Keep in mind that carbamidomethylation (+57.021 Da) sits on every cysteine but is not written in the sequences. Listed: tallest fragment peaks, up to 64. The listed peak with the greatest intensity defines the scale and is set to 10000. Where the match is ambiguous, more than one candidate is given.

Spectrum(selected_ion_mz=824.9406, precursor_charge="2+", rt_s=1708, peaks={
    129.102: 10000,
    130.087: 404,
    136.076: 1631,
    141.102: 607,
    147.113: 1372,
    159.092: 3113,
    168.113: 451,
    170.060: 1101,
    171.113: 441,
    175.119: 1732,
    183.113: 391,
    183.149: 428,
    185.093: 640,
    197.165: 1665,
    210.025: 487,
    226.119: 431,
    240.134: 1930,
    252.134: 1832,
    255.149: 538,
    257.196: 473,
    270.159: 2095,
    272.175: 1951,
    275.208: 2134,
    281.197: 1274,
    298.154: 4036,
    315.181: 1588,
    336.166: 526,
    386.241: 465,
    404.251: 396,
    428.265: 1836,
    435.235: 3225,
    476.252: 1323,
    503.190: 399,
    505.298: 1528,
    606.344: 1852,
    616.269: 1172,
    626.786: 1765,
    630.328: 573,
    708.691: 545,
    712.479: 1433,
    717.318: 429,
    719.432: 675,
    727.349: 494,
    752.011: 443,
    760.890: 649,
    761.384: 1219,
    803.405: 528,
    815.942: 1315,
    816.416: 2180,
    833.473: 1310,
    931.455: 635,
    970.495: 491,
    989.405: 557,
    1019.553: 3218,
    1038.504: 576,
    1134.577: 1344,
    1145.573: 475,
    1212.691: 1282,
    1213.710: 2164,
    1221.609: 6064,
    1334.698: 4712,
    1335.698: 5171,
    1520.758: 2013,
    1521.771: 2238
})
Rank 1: KWISDWNLTTEKK 99%
PTMs: none
Elemental formula: C76H117N19O22
Monoisotopic mass: 1647.8621 Da
Mass error: +2.8 ppm
Explained intensity: 59%
Bond coverage: 12 of 12
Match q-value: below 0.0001
From protein: Eukaryotic translation initiation factor 3 subunit M (EIF3M, Q7L2H7)
Location: 149-161
Observed mass: 1647.867 Da
Order not fixed by the main ion series: none
Annotated peaks:
y1-H2O	129.10
y1-NH3	130.09
y1	147.11
imm(W)	159.09
y2-H2O	257.20
y2	275.21
b2-NH3	298.15
b2	315.18
y3-H2O	386.24
y3	404.25
b3	428.27
SDWN internal	503.19
y4	505.30
y5	606.34
b5	630.33
y6	719.43
y12++	760.89
prec-H2O++	815.94
y7	833.47
y8	1019.55
y9	1134.58
y10	1221.61
y11	1334.70
y11 13C	1335.70
y12	1520.76
y12 13C	1521.77

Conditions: In terms of species, the sample is from Homo sapiens. Conditions of this sample: strain: HEK293T; material: cells; treatment: paclitaxel (mitotic arrest); time: mitosis; medium: DMEM with 10% fetal bovine serum; extract: anti-FLAG immunoprecipitation, in-gel digest. Protein digestion was performed with trypsin. Precursors were fragmented using HCD; instrument: Q Exactive HF.